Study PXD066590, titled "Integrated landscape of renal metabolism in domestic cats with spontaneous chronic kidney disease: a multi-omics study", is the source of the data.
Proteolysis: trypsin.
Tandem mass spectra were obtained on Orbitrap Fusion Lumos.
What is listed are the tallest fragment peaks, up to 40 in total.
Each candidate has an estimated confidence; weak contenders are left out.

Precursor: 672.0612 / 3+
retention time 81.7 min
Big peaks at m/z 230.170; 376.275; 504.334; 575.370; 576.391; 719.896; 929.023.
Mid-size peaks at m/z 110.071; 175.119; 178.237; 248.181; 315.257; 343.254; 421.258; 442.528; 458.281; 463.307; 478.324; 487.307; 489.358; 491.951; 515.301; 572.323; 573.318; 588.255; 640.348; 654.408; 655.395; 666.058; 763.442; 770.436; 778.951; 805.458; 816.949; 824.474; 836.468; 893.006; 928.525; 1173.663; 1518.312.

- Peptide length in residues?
  The peptide has 15 residues.

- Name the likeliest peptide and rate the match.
  [+229.1629]-LDNIRPATVGGDLSK[+229.1629] (confidence 0.99)

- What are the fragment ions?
  230.170	intact tag
315.257	a1
343.254	b1
376.275	y1
421.258	b5²⁺
458.281	b2
463.307	y2
572.323	b3
576.391	y3
666.058	parent-H2O³⁺
719.896	b12²⁺
770.436	y13-NH3²⁺
778.951	y13²⁺
805.458	y6
824.474	b5-NH3
836.468	y14²⁺
1173.663	y10

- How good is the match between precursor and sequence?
  Compared with the calculated m/z (672.0614), the error amounts to -0.3 ppm.